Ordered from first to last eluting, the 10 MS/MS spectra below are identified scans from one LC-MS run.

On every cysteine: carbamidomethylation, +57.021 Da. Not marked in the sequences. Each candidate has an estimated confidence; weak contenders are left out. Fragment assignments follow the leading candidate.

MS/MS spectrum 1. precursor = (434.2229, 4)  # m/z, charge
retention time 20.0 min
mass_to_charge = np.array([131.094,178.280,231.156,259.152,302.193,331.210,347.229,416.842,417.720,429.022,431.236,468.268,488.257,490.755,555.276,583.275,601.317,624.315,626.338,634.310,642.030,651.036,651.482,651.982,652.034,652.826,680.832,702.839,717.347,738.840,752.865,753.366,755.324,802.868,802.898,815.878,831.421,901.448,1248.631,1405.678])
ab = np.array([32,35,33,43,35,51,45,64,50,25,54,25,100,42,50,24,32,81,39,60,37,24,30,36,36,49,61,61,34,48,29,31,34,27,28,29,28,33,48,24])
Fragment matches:
c5	488.257
z13 2+	624.315
c15 2+	702.839
c14 2+	634.310
c4	431.236
z3	331.210
c12 2+	555.276
z8 2+	417.720
z14 2+	652.826
z13+H	1248.631
y3	347.229
z6	626.338
c3	302.193
z15 2+	717.347
c10	901.448
c2	231.156
z1	131.094
c16 2+	753.366
z16 2+	752.865
c17 2+	802.898
z4	468.268
Putative peptide: GRAEGGPSTAAHSAHTVK, 99%
Monoisotopic mass: 1732.8605 Da; Backbone bonds with an ion: 10 of 17; Protein: Deubiquitinating protein VCPIP1 (Vcpip1, Q8CDG3); Order not shown by the fragments: G1-R2, G6-A10, A11-H12, S13-A14

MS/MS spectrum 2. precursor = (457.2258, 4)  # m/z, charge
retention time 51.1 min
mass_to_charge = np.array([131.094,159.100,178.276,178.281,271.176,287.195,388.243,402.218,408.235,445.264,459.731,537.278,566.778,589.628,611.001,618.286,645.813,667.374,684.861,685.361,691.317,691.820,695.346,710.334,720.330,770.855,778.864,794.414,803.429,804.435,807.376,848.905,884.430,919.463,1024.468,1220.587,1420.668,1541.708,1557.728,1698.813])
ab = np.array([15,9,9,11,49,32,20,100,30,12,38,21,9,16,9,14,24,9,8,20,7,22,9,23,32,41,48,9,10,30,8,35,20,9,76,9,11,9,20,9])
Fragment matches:
z7 2+	402.218
c10	1024.468
c3	271.176
z14 2+	778.864
c15 2+	770.855
z8 2+	459.731
c16 2+	848.905
z2	287.195
c14 2+	720.330
c4	408.235
z7+H	804.435
z12 2+	645.813
z13 2+	710.334
c13 2+	691.820
c5	537.278
z14+H	1557.728
z3	388.243
z1	131.094
c12 2+	618.286
z4	445.264
z13+H	1420.668
z7	803.429
c8	794.414
z10 2+	566.778
z11+H	1220.587
z8+H	919.463
c7	695.346
z15 2+	807.376
Putative peptide: VPGHEASVDDNPFGTRK, 99%
Monoisotopic mass: 1824.8755 Da; Backbone bonds with an ion: 13 of 16; Protein: Liprin-beta-1 (Ppfibp1, Q8C8U0); Order not shown by the fragments: V1-P2, A6-S7, N11-P12

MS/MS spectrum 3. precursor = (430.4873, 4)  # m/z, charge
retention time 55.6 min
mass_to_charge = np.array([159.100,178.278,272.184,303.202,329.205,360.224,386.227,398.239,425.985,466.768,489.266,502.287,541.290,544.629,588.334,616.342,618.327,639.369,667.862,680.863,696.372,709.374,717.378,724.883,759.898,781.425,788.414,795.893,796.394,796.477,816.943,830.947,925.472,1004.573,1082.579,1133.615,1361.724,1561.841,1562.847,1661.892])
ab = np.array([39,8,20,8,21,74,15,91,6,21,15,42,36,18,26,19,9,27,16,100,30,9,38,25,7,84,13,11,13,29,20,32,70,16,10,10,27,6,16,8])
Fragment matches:
z13 2+	680.863
z8 2+	398.239
c16 2+	781.425
c4	360.224
c9	925.472
z10 2+	502.287
z1	159.100
c7	717.378
c10 2+	541.290
c14 2+	696.372
z8+H	796.477
z13+H	1361.724
z7	639.369
c6	588.334
c15 2+	724.883
z9 2+	466.768
z3	329.205
z2	272.184
z12 2+	616.342
z16 3+	544.629
z10+H	1004.573
c13 2+	667.862
c5	489.266
z4	386.227
c8	788.414
z11+H	1133.615
z14 2+	709.374
c12 2+	618.327
c3	303.202
z15 2+	759.898
c16	1561.841
Putative peptide: ALTGEVEAHRGPVGGLR, 99%
Monoisotopic mass: 1717.9224 Da; Backbone bonds with an ion: 15 of 16; Protein: Spectrin beta chain (Sptbn4, Q8VIE5); Order not shown by the fragments: G11-P12

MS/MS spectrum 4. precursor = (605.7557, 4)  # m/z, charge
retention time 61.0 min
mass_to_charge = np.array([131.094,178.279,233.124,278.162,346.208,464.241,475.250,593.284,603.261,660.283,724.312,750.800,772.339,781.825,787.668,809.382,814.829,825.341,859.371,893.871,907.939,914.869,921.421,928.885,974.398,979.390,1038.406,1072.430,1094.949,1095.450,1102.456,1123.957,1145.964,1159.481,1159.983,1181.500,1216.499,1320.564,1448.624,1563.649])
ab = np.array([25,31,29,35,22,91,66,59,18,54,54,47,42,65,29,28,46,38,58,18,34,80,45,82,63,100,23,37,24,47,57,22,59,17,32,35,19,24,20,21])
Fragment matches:
c16 2+	979.390
z3	464.241
c15 2+	914.869
c4	475.250
z12 2+	781.825
c8	974.398
z4	593.284
c18 2+	1145.964
c7	859.371
c9	1102.456
z10 2+	660.283
z11 2+	724.312
z17 2+ 13C	1095.450
c12 2+	750.800
c13 2+	814.829
z7	921.421
c6	772.339
z13 2+	825.341
c17 2+	1072.430
z2	278.162
c2	233.124
y6	809.382
z1	131.094
z17 2+	1094.949
z10+H	1320.564
z16 2+	1038.406
c3	346.208
z12+H	1563.649
z11+H	1448.624
c10	1216.499
z14 2+	893.871
z9 2+	603.261
Putative peptide: SQLECHSDQNM[Oxidation]HQAEEWFK, 99%
Monoisotopic mass: 2418.9957 Da; Backbone bonds with an ion: 15 of 18; Protein: Neurofilament medium polypeptide (Nefm, P08553); Order not shown by the fragments: S1-Q2, M11-H12, A14-E15

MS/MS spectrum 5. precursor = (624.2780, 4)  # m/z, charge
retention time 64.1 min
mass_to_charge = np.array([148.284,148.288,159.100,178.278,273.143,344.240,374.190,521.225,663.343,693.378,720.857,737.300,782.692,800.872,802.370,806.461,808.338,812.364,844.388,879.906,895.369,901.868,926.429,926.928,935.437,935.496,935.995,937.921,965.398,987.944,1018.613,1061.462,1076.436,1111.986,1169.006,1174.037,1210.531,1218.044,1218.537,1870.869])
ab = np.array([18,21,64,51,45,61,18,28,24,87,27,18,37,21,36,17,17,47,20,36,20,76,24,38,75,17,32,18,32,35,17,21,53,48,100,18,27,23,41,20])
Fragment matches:
c20 2+	1169.006
c6	693.378
z15 2+	901.868
z1	159.100
c3	344.240
z18 2+	1076.436
c19 2+	1111.986
z2	273.143
c15 2+	879.906
c17 2+	987.944
z4	521.225
c12 2+	720.857
c11 2+	663.343
c13 2+	800.872
c18 2+	1061.462
c14 2+	844.388
z8	895.369
z3	374.190
z6	737.300
c7	806.461
z7	808.338
c9	1018.613
Putative peptide: RIGDPHLVICM[Oxidation]DCSADTM[Oxidation]TNR, 99%
Monoisotopic mass: 2493.0869 Da; Backbone bonds with an ion: 13 of 20; Protein: Adenylate kinase isoenzyme 5 (Ak5, Q920P5); Order not shown by the fragments: R1-G3, D4-H6, V8-I9, C10-M11, D16-T17

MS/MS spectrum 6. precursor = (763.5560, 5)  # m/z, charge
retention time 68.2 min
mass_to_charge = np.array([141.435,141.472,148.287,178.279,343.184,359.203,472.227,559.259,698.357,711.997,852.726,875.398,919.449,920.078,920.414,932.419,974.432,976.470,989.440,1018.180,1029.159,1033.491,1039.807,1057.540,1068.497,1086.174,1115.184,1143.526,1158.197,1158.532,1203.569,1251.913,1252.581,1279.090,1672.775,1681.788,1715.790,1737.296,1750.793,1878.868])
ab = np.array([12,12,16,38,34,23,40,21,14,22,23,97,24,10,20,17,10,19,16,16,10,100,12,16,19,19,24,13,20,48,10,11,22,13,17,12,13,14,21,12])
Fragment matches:
c19 2+	1033.491
z17 2+	875.398
c33 3+ 13C	1158.532
z4	472.227
z3	343.184
c32 3+	1115.184
c17 2+	919.449
y3	359.203
z24 3+	852.726
z20 3+	711.997
z17+H	1750.793
z5	559.259
z26 3+ 13C	920.414
c33 3+	1158.197
c18 2+	976.470
c31 3+	1086.174
z18 2+	932.419
c10	1057.540
z19 2+	989.440
c7	698.357
z29 3+	1039.807
c16	1681.788
z27 3+	974.432
z26 3+	920.078
Putative peptide: AINNGNPVPYSDHGLDRNNNPQSELAAAHGDSESPR, 90%
Monoisotopic mass: 3812.7487 Da; Backbone bonds with an ion: 11 of 35; Protein: Sorbin and SH3 domain-containing protein 1 (Sorbs1, Q62417); Order not shown by the fragments: A1-P7, V8-P9, S11-D12, H13-D16, N20-D31, S34-R36

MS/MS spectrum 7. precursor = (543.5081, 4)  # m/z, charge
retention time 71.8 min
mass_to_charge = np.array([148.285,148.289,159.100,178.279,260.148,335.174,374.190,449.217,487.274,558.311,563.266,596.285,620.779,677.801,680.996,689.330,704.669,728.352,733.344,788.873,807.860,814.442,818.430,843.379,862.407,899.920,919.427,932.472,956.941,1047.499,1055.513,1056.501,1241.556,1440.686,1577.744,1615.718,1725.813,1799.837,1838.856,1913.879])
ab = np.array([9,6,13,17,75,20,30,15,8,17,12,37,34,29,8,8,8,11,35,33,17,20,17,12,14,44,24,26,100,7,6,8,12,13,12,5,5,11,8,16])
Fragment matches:
c17 2+	956.941
z2	260.148
c16 2+	899.920
c5	596.285
c6	733.344
c11 2+	620.779
z14 2+	788.873
z3	374.190
c12 2+	677.801
z8	932.472
z16 2+	919.427
c3	335.174
z7	818.430
c14 2+	807.860
z5	558.311
c4	449.217
z15 2+	862.407
z13+H	1440.686
z1	159.100
z14+H	1577.744
c15 2+	843.379
c10 2+	563.266
z4	487.274
z16+H	1838.856
z9	1047.499
Putative peptide: M[Oxidation]GINFHHPGTDNIM[Oxidation]ALNTR, 99%
Monoisotopic mass: 2170.0048 Da; Backbone bonds with an ion: 12 of 18; Protein: Cytoplasmic polyadenylation element-binding protein 3 (Cpeb3, Q7TN99); Order not shown by the fragments: M1-I3, H7-T10, I13-M14

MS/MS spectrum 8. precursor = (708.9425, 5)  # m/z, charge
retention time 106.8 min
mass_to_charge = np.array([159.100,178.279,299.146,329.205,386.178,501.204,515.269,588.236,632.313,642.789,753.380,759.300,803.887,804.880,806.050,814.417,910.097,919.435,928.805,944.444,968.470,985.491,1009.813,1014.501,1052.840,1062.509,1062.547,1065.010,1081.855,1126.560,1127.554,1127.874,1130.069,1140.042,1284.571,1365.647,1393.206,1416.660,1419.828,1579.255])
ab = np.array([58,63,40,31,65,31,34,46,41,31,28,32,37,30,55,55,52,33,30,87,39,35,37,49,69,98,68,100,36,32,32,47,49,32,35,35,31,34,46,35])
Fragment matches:
c4	386.178
z1	159.100
z8	814.417
c23 3+	806.050
c27 3+	910.097
z30 3+	1014.501
c6	588.236
z13 2+	632.313
c3	299.146
c19 2+	968.470
z16 2+	803.887
c30 3+	1009.813
z32 3+	1081.855
z29 3+	985.491
c13	1284.571
z5	515.269
z12 13C	1127.554
c22 2+	1140.042
z12	1126.560
c8	759.300
c5	501.204
c13 2+	642.789
z3	329.205
c16 2+	804.880
z22 3+	753.380
Putative peptide: SGHSDSNGFAGHINLPDLVQQSHSPAGTPTEGLGR, 90%
Monoisotopic mass: 3539.6778 Da; Backbone bonds with an ion: 14 of 34; Protein: Traf2 and NCK-interacting protein kinase (Tnik, P83510); Order not shown by the fragments: S1-H3, N7-G8, F9-I13, N14-P16, D17-V19, Q20-S22, S24-G27, T28-T30, E31-G32, L33-G34

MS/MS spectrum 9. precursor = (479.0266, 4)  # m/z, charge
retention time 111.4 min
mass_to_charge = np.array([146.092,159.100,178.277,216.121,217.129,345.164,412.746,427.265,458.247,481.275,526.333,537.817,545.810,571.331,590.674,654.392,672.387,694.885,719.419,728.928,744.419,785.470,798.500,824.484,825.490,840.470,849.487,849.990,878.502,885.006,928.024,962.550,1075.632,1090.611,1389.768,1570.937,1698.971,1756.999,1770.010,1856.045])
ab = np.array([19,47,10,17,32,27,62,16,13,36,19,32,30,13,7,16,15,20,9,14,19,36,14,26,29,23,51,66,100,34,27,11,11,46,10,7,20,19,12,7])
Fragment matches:
c15 2+	878.502
c14 2+	849.990
z7 2+	412.746
z14 2+	849.487
z1	159.100
c9	1090.611
z8 2+	481.275
c13 2+	785.470
z15 2+	885.006
c2	217.129
z9 2+	537.817
c9 2+	545.810
z7+H	825.490
z3	345.164
z7	824.484
c7	840.470
z11 2+	694.885
c14	1698.971
c1	146.092
z12 2+	744.419
c5	526.333
z2	216.121
c4	427.265
c6	654.392
c11 2+	672.387
c12 2+	728.928
z5	571.331
z4	458.247
z15+H	1770.010
z8+H	962.550
z9+H	1075.632
z11+H	1389.768
Putative peptide: QALPVQWLHRPLLEGR, 99%
Monoisotopic mass: 1912.0795 Da; Backbone bonds with an ion: 13 of 15; Protein: E3 ubiquitin-protein ligase listerin (Ltn1, Q6A009); Order not shown by the fragments: L3-P4, R10-P11

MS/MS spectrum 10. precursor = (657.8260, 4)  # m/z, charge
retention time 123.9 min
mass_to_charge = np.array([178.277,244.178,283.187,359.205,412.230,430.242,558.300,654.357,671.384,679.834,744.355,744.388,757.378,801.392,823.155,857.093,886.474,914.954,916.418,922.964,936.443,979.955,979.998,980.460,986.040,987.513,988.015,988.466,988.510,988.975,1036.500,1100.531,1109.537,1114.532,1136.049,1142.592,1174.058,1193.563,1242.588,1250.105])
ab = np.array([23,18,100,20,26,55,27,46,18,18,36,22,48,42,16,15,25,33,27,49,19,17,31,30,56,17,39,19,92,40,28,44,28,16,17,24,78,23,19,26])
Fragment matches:
c2	283.187
z21 2+	1174.058
z4	430.242
c5	654.357
c19 2+	1100.531
c6	801.392
z18 2+ 13C	988.975
c12 2+	744.355
z17 2+	914.954
c17 2+ 13C	980.460
c18 2+	1036.500
z20 2+	1109.537
c7	916.418
z5	558.300
c3	412.230
c22 2+	1250.105
z8	886.474
z11	1142.592
c21 2+	1193.563
z3	359.205
c16 2+	936.443
z22 2+	1242.588
z18 2+	988.466
c11 2+	679.834
z2	244.178
z6	671.384
c20 2+	1136.049
c17 2+	979.955
Putative peptide: KHELEM[Oxidation]DLESLEAANQSLQADLK, 99%
Monoisotopic mass: 2627.2749 Da; Backbone bonds with an ion: 16 of 22; Protein: Unconventional myosin-XVIIIa (Myo18a, Q9JMH9); Order not shown by the fragments: L4-E5, L8-L11, A13-N15

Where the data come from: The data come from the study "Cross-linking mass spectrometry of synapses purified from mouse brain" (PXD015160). Taxonomy: Mus musculus. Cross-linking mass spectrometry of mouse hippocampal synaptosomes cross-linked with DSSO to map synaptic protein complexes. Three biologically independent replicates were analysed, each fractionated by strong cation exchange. Proteins were cut into peptides with trypsin. Run on LTQ Orbitrap, fragmented with ETD.